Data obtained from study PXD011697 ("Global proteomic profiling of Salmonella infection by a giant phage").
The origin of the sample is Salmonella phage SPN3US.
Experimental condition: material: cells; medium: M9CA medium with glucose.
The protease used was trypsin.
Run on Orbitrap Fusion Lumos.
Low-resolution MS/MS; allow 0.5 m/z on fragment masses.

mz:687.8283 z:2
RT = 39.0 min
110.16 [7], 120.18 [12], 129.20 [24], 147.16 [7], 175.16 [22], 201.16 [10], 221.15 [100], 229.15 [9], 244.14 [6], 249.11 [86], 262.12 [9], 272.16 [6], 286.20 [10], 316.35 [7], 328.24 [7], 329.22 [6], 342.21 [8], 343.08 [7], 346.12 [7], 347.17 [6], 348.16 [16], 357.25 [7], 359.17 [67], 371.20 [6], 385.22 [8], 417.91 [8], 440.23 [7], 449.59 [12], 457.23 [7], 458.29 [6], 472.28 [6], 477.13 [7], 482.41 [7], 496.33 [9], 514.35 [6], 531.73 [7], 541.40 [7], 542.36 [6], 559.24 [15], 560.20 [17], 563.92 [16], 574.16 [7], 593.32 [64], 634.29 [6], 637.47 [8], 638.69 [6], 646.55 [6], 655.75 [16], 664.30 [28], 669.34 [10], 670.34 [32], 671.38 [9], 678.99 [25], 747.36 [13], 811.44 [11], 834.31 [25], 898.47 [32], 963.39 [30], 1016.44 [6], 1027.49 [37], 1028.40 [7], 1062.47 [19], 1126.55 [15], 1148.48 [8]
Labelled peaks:
  175.16 y1 +R
  262.12 y2 +S
  359.17 y3 +P
  496.33 y4 +H
  593.32 y5 +P
  664.30 y6 +A
  811.44 y7 +M[Oxidation]
  898.47 y8 +S
  449.59 y8^2+
  1027.49 y9 +E
  514.35 y9^2+
  1126.55 y10 +V
  563.92 y10^2+
  637.47 y11^2+ +F
  249.11 b2 +TF
  348.16 b3 +V
  477.13 b4 +E
  1016.44 b9
  244.14 y2-H2O
  342.21 y3-NH3
  221.15 a2
  678.99 prec-H2O^2+
  110.16 imm. H
  120.18 imm. F
  1028.40 y9 13C
Peptide call: TFVESM[Oxidation]APHPSR (99%)
Modifications: oxidation on M6; Elemental formula: C59H91N17O19S; Calculated monoisotopic mass: 1373.6398 Da; Precursor error: +1.6 ppm; Bond coverage: 11 of 11; From protein: Putative DNA-directed RNA polymerase beta subunit 4 (SPN3US_0240, G5DEY3); Position in protein: 464-475; Organism: Salmonella phage; Measured neutral mass: 1373.642 Da